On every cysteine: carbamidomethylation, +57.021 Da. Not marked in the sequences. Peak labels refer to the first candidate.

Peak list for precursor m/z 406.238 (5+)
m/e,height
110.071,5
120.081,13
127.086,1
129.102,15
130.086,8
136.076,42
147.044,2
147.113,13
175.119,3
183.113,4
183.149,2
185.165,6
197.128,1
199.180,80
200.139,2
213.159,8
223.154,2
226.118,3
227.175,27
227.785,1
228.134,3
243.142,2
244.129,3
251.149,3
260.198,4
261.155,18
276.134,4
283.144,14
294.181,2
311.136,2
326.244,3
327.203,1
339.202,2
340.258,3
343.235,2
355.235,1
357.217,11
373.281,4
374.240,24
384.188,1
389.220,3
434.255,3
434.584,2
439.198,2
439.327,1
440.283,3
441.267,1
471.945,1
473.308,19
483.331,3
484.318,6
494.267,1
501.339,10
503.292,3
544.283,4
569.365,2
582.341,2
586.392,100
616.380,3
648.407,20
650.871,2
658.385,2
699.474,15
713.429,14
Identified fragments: y1 +K (147.113); y3 +PV (343.235); y10++ (582.341); y11++ +H (650.871); y11+++ (434.255); y12+++ +L (471.945); b2 +QV (228.134); y1-H2O (129.102); y1-NH3 (130.086); b4-H2O (384.188); a2 (200.139); Imm-H (110.071)
Assignment: QVSSLVLHIEEAHKLPVK
Estimated confidence: 0.90
Mods: none
Elemental formula: C92H155N25O26
Monoisotopic mass: 2026.1575 Da
Explained intensity: 10%
Bond coverage: 6 of 17
Source protein: Ras GTPase-activating protein 1 (Rasa1, E9PYG6)

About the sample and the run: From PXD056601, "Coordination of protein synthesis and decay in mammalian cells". The biological source of the sample is Mus musculus. Protein cleavage by trypsin. Which instrument and fragmentation? Orbitrap Exploris 480 and HCD.